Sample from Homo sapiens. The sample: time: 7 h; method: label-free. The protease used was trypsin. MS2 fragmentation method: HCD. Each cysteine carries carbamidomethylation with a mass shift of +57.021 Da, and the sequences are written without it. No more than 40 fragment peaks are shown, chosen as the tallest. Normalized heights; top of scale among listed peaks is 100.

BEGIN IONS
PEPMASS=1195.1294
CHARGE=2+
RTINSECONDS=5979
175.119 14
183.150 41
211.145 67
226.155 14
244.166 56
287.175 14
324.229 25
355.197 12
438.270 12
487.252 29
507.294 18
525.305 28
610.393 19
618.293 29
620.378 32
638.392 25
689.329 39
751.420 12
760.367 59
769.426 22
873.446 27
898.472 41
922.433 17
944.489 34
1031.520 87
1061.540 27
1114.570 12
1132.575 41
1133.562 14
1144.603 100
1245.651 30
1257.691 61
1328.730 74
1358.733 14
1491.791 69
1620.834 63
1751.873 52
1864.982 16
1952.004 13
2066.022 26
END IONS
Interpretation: PLLGGSLMEYAILSAIAAMNEPK - confident, 99%
Chemical formula: C107H177N25O32S2
Explained intensity: 95%
Cleavages seen: 18 of 22
Source protein: Heterochromatin protein 1-binding protein 3 (HP1BP3, Q5SSJ5)
Protein positions: 335-357
Protein's organism: Homo sapiens
Measured neutral mass: 2388.244 Da
Residues whose order the peaks leave open: P1-L2, N20-E21, P22-K23
Marked peaks: 183.150 is a2, 211.145 is b2, 226.155 is y2-H2O, 244.166 is y2, 324.229 is b3, 355.197 is y3-H2O, 438.270 is b5, 487.252 is y4, 507.294 is b6-H2O, 525.305 is b6, 610.393 is a7, 618.293 is y5, 620.378 is b7-H2O, 638.392 is b7, 689.329 is y6, 751.420 is b8-H2O, 760.367 is y7, 769.426 is b8, 873.446 is y8, 898.472 is b9, 944.489 is y9, 1031.520 is y10, 1061.540 is b10, 1114.570 is b11-H2O, 1132.575 is b11, 1144.603 is y11, 1245.651 is b12, 1257.691 is y12, 1328.730 is y13, 1358.733 is b13, 1491.791 is y14, 1620.834 is y15, 1751.873 is y16, 1952.004 is y18, 2066.022 is y20